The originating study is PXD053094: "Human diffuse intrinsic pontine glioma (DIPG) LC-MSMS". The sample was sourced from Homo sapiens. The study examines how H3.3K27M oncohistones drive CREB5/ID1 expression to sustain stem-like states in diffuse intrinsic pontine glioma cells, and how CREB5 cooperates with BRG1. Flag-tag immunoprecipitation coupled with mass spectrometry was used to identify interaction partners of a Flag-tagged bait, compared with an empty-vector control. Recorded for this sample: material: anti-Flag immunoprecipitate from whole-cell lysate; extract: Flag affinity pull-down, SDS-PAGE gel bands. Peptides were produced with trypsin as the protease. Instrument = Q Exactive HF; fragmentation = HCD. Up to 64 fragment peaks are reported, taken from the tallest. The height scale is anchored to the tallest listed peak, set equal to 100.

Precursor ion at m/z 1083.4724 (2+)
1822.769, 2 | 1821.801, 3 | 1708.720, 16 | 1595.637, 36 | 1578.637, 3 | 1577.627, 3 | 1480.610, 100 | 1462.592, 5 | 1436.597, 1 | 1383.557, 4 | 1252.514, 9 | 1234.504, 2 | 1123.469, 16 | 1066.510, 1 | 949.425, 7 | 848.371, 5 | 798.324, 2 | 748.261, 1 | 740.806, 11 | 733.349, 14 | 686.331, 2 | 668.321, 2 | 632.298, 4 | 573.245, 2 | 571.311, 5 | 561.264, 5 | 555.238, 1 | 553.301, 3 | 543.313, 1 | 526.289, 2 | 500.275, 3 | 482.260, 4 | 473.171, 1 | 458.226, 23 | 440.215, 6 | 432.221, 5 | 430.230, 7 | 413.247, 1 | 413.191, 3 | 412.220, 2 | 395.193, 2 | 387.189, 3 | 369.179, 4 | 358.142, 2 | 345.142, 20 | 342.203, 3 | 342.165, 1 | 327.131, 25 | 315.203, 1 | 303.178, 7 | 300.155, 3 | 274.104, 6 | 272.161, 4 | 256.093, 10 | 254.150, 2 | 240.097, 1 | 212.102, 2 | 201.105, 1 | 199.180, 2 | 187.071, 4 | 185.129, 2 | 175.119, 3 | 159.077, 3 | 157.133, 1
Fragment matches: {"175.12": "y1", "303.18": "y2", "432.22": "y3", "561.26": "y4", "632.30": "y5", "733.35": "y6", "848.37": "y7", "949.43": "y8", "1123.47": "y9", "1252.51": "y10", "1383.56": "y11", "1480.61": "y12", "740.81": "y12++", "1595.64": "y13", "798.32": "y13++", "1708.72": "y14", "1821.80": "y15", "187.07": "b2", "274.10": "b3", "345.14": "b4", "458.23": "b5", "571.31": "b6", "686.33": "b7", "1234.50": "y10-H2O", "1462.59": "y12-H2O", "1577.63": "y13-H2O", "256.09": "b3-H2O", "327.13": "b4-H2O", "440.22": "b5-H2O", "553.30": "b6-H2O", "668.32": "b7-H2O", "159.08": "a2", "430.23": "a5", "543.31": "a6", "157.13": "internal AL-CO", "185.13": "internal AL", "254.15": "internal SAL-H2O", "272.16": "internal SAL", "342.20": "internal LLD", "358.14": "internal PME", "473.17": "internal DPME", "748.26": "internal PMEC(+71.04)TD", "1578.64": "y13-H2O M+1"}
Candidates, best first: {"DASALLDPMEC(+71.04)TDTAEEQR": "fairly high"}
Formula: C86H140N24O37S2; Error: +2.3 ppm; Cleavages seen: 17 of 18; Measured neutral mass: 2164.930 Da; Residues whose order the peaks leave open: D1-A2